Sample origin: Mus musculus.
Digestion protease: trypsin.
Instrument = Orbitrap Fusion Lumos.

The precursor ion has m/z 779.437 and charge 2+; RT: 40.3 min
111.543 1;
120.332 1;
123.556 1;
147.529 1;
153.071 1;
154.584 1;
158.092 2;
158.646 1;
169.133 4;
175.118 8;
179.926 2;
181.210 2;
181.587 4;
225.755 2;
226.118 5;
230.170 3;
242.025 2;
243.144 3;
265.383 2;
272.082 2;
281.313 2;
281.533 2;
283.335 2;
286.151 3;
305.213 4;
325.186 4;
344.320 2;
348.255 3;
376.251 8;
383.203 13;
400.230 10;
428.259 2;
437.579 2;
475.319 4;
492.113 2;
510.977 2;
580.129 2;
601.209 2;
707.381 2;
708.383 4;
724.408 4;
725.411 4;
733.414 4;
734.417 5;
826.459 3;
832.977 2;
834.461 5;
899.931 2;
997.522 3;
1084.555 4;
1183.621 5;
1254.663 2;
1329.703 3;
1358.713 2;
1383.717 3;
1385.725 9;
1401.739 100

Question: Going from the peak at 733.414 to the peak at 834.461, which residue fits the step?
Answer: The distance between the peaks is 101.047, which fits the residue mass of threonine (T), 101.048.

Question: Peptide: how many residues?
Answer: The peptide is 12 residues long.

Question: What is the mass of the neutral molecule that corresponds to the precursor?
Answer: The value is 1556.859 Da, the product of (m/z − 1.00728) and 2.

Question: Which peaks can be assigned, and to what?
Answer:
y1	175.118
y3	400.230
y6	724.408
b1	376.251
b2	475.319
b5	733.414
b6	834.461
y1-NH3	158.092
y2-NH3	286.151
y3-NH3	383.203
y6-NH3	707.381
a1	348.255
internal PVQ	325.186
cleaved tag	305.213

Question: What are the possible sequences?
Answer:
1. [TMTpro]-AVSGNTPVQPQR (0.99)

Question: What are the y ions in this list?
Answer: y1, y3 and y6.